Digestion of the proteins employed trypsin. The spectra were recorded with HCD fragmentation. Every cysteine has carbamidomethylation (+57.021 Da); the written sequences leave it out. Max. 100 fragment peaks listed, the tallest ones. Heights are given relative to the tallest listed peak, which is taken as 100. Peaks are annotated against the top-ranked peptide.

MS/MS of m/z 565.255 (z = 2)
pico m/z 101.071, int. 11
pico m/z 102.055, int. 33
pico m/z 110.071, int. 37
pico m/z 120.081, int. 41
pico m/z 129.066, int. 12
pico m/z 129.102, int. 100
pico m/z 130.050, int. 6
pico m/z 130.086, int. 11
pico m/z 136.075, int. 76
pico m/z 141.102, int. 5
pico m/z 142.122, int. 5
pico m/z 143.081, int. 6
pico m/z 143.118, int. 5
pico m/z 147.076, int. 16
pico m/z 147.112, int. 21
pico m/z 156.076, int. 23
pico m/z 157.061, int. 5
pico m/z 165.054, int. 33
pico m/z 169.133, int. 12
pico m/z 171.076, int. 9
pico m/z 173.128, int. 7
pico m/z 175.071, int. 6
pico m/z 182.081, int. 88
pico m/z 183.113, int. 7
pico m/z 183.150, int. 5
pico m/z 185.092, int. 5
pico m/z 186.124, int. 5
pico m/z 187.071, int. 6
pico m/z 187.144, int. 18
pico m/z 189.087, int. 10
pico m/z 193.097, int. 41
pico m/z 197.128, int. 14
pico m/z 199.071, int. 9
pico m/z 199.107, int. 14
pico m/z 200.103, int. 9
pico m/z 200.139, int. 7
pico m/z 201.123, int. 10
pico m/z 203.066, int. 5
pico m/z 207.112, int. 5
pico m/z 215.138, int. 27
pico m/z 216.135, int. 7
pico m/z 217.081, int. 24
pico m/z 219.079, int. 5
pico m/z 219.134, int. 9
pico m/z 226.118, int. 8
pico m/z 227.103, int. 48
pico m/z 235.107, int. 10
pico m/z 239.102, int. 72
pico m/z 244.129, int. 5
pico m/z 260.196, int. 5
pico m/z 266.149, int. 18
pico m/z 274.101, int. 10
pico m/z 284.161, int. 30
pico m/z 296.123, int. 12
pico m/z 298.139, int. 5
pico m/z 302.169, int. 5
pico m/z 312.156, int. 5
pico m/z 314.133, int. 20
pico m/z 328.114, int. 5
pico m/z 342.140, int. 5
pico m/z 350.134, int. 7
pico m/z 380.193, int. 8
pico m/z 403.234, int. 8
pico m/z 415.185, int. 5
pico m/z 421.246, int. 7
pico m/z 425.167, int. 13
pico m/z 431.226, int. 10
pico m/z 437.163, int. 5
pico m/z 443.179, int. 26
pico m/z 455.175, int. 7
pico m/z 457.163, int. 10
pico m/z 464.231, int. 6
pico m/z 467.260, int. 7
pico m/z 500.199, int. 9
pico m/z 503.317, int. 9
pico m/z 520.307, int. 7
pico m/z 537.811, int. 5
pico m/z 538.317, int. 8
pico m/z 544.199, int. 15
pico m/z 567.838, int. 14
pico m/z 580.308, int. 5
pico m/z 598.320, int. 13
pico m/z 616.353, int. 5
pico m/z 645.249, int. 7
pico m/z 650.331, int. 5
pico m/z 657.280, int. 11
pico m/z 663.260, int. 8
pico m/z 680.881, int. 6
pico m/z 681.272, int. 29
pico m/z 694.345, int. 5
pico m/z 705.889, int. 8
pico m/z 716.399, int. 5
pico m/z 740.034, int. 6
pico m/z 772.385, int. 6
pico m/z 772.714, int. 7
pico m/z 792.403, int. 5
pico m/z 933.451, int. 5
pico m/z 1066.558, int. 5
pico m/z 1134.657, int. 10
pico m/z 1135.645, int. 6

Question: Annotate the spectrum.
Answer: 182.081: y(1) +Y, 239.102: y(2) +G, 455.175: y(4) +SE, 681.272: y(6) +PE, 215.138: b(2) +IT, 302.169: b(3) +S, 350.134: y(3)-H2O, 437.163: y(4)-H2O, 663.260: y(6)-H2O, 197.128: b(2)-H2O, 284.161: b(3)-H2O, 431.226: b(4)-H2O, 187.144: a(2), 274.101: internal SEG, 296.123: internal PES-H2O, 314.133: internal PES, 443.179: internal PESE, 500.199: internal PESEG, 102.055: immonium E, 120.081: immonium F, 136.075: immonium Y

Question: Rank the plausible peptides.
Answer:
1. ITSFPESEGY: firm, 99%

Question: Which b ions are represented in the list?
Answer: b2 and b3.